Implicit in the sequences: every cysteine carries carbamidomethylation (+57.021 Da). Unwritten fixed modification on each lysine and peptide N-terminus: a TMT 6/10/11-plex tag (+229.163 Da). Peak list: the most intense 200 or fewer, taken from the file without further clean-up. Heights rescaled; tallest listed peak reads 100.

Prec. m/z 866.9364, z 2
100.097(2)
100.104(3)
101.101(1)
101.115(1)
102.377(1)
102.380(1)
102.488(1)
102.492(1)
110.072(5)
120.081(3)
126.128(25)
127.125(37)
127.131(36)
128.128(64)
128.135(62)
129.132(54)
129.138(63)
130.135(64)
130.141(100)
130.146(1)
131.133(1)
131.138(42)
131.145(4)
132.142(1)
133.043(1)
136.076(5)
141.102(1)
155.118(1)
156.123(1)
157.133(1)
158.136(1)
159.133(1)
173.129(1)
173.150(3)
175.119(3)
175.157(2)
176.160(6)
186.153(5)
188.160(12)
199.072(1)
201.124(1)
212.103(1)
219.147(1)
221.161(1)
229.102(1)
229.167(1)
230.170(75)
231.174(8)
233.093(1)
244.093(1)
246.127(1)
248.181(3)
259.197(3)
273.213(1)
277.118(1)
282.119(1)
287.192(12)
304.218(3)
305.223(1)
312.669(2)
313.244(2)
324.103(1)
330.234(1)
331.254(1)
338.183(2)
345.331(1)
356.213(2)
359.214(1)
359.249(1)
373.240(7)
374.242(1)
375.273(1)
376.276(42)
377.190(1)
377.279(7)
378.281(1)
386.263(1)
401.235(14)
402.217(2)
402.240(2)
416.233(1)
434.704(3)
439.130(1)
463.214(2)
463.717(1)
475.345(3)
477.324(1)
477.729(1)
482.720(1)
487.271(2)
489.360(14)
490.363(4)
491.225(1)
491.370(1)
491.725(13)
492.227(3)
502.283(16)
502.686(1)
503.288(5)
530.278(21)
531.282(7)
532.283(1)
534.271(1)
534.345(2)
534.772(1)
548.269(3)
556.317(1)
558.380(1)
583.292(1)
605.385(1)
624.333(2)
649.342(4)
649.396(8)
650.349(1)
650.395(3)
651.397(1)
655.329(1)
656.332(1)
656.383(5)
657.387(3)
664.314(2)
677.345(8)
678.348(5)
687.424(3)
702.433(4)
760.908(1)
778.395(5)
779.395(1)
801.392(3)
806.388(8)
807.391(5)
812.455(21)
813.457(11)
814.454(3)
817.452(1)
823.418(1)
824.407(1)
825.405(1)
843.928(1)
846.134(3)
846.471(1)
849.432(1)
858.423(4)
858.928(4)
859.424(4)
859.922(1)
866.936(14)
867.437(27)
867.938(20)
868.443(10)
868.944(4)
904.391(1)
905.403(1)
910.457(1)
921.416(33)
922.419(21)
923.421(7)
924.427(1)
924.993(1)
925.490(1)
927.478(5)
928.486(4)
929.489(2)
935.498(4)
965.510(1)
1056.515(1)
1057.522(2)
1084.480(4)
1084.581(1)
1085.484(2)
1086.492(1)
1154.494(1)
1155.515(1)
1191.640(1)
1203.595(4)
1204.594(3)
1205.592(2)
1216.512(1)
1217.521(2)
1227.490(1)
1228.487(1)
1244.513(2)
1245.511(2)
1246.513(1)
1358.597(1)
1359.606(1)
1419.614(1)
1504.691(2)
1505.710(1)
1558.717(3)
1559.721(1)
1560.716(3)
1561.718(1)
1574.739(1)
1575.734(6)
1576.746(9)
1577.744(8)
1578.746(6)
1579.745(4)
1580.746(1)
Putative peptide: GNEFEDYCLK [firm]
Modified residues: only the fixed ones
Molecular formula: C71[13C]8H119N15[15N]2O24S
Calculated monoisotopic mass: 1731.8544 Da
Mass error: +2.2 ppm
Explained intensity: 83%
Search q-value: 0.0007
Source protein: Probable ATP-dependent RNA helicase DDX6 (Ddx6, P54823)
Position in protein: 95-104
Observed mass: 1731.858 Da
Stretches of unproven order: none
Matched peaks: 120.081 [imm F] | 126.128 [reporter ion] | 127.125 [reporter ion] | 127.131 [reporter ion] | 128.128 [reporter ion] | 128.135 [reporter ion] | 129.132 [reporter ion] | 129.138 [reporter ion] | 130.135 [reporter ion] | 130.141 [reporter ion] | 130.146 [reporter ion] | 131.133 [reporter ion] | 131.138 [reporter ion] | 131.145 [reporter ion] | 132.142 [reporter ion 13C] | 133.043 [imm C(cam)] | 136.076 [imm Y] | 230.170 [cleaved tag] | 231.174 [cleaved tag 13C] | 244.093 [internal-NE] | 259.197 [a1] | 277.118 [internal-EF] | 287.192 [b1] | 324.103 [internal-YC] | 359.249 [y1-NH3] | 373.240 [a2] | 374.242 [a2 13C] | 376.276 [y1] | 377.279 [y1 13C] | 378.281 [y1 13C2] | 401.235 [b2] | 402.240 [b2 13C] | 439.130 [internal-DYC] | 489.360 [y2] | 490.363 [y2 13C] | 491.370 [y2 13C2] | 502.283 [a3] | 503.288 [a3 13C] | 530.278 [b3] | 531.282 [b3 13C] | 532.283 [b3 13C2] | 649.396 [y3] | 650.395 [y3 13C] | 651.397 [y3 13C2] | 677.345 [b4] | 678.348 [b4 13C] | 778.395 [a5] | 779.395 [a5 13C] | 806.388 [b5] | 807.391 [b5 13C] | 812.455 [y4] | 813.457 [y4 13C] | 814.454 [y4 13C2] | 858.423 [parent-NH3++] | 858.928 [parent-NH3++ 13C] | 859.424 [parent-NH3++ 13C2] | 859.922 [parent-NH3++ 13C3] | 866.936 [parent++] | 867.437 [parent++ 13C] | 867.938 [parent++ 13C2] | 868.443 [parent++ 13C3] | 904.391 [b6-NH3] | 905.403 [b6-NH3 13C] | 910.457 [y5-NH3] | 921.416 [b6] | 922.419 [b6 13C] | 923.421 [b6 13C2] | 924.427 [b6 13C3] | 927.478 [y5] | 928.486 [y5 13C] | 929.489 [y5 13C2] | 1056.515 [y6] | 1084.480 [b7] | 1085.484 [b7 13C] | 1086.492 [b7 13C2] | 1203.595 [y7] | 1204.594 [y7 13C] | 1205.592 [y7 13C2] | 1216.512 [a8] | 1227.490 [b8-NH3] | 1228.487 [b8-NH3 13C] | 1244.513 [b8] | 1245.511 [b8 13C] | 1246.513 [b8 13C2]

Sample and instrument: This sample is of Mus musculus origin. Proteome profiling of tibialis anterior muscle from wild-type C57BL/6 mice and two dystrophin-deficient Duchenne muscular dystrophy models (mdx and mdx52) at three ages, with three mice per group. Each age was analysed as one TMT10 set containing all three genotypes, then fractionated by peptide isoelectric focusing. Sample details: strain: C57BL/6 background; material: tibialis anterior muscle; health: mixed: healthy and Duchenne muscular dystrophy models; time: 16 weeks of age; multiplexed genotypes: wild type, mdx, mdx52 (3 mice each); fraction: IEF fraction 28. Peptides were produced with trypsin as the protease. Setup: Q Exactive, HCD.